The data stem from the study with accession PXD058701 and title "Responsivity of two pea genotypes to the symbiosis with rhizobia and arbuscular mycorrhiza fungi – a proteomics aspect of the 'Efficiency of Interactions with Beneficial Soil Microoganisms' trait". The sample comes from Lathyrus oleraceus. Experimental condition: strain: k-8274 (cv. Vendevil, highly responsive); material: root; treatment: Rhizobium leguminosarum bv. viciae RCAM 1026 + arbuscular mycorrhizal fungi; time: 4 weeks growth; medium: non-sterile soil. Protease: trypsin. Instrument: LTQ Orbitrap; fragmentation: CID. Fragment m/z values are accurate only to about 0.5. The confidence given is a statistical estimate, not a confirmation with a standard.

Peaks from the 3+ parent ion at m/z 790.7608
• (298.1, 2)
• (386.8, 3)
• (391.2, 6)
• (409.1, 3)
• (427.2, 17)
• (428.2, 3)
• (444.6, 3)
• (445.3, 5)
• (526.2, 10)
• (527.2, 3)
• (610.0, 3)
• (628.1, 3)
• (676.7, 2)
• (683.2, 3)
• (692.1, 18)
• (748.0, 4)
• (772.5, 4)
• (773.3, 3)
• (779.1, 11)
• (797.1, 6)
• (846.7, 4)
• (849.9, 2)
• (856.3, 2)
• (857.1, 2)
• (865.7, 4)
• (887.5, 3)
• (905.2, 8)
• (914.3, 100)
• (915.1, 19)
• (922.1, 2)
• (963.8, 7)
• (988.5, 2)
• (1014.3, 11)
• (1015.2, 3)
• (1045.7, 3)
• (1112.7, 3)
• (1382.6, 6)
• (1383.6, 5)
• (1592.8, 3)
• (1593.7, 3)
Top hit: [Acetyl]-STLTVPHPLPPVSDDVEQLRK
ID confidence: 99%
Other contenders: nothing close
PTMs: acetylation on the N-terminus | Chemical formula: C105H172N28O34 | Monoisotopic mass: 2369.2591 Da | Mass error: +0.6 ppm | Intensity explained: 69% | Bonds covered: 7 of 20 | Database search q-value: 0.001 | Protein match: Annexin (KIW84_022274, A0A9D4YC37) | Residues: 2-22 | Organism: Pisum sativum | Observed mass: 2369.261 Da
Identified fragments: 386.8 -> y6++; 427.2 -> b4-H2O; 428.2 -> b4-H2O 13C; 445.3 -> b4; 526.2 -> b5-H2O or y4-H2O; 692.1 -> y12++; 772.5 -> y6; 797.1 -> y14++; 865.7 -> y15++; 887.5 -> y7; 914.3 -> y16++ or b17++; 963.8 -> y17++; 988.5 -> b9; 1014.3 -> y18++; 1382.6 -> y12; 1383.6 -> y12 13C; 1592.8 -> y14; 1593.7 -> y14 13C